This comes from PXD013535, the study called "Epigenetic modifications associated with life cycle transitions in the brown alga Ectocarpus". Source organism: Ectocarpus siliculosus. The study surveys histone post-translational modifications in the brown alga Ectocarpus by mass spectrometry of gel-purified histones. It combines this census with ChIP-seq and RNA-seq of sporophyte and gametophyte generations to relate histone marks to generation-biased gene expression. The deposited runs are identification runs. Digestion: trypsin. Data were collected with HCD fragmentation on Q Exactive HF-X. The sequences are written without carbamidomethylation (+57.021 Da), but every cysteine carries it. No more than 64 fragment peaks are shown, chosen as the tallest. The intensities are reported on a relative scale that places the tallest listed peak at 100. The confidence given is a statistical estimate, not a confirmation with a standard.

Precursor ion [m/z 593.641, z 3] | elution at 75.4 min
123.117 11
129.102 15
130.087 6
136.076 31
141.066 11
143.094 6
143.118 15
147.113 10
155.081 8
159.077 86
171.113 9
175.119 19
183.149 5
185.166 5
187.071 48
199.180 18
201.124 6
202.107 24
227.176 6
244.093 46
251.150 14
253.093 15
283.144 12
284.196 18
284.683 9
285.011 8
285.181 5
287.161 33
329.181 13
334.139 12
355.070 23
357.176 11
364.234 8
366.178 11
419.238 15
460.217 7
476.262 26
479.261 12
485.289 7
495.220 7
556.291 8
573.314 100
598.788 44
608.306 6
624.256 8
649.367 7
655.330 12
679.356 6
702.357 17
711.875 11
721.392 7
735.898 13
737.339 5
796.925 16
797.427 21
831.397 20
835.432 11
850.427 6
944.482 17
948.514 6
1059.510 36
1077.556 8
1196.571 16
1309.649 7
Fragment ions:
  573.314 y5
  159.077 a2
  187.071 b2
  244.093 b3
  598.788 y10²⁺
  1059.510 y9
  287.161 y5²⁺
  476.262 y4
  797.427 y14²⁺ 13C
  831.397 y7
  175.119 y1
  199.180 internal II-CO
  284.196 internal GII
  702.357 y6
  944.482 y8
  796.925 y14²⁺
  1196.571 y10
  143.118 internal GI-CO
  419.238 y3
  253.093 internal HD
  251.150 internal LH
  329.181 a4
  655.330 y11²⁺
  479.261 internal ILHD
  711.875 y12²⁺
  366.178 internal LHD
  835.432 b8
  357.176 b4
  171.113 internal GI
  1077.556 b10
  155.081 internal PG
  556.291 y5-NH3
  364.234 internal ILH
  495.220 internal HDIE
  1309.649 y11
  227.176 internal II
  948.514 b9
Sequence: DAGIILHDIEEPGPFR [0.99]
Chemical formula: C80H123N21O25 | Calculated mass: 1777.8999 Da | Bond coverage: 13 of 15 | Source protein: SOUL heme-binding protein-like (Esi_0098_0068, D7G9H5) | Position in protein: 72-87 | Neutral mass: 1777.901 Da | Order not shown by the fragments: D1-A2, P14-F15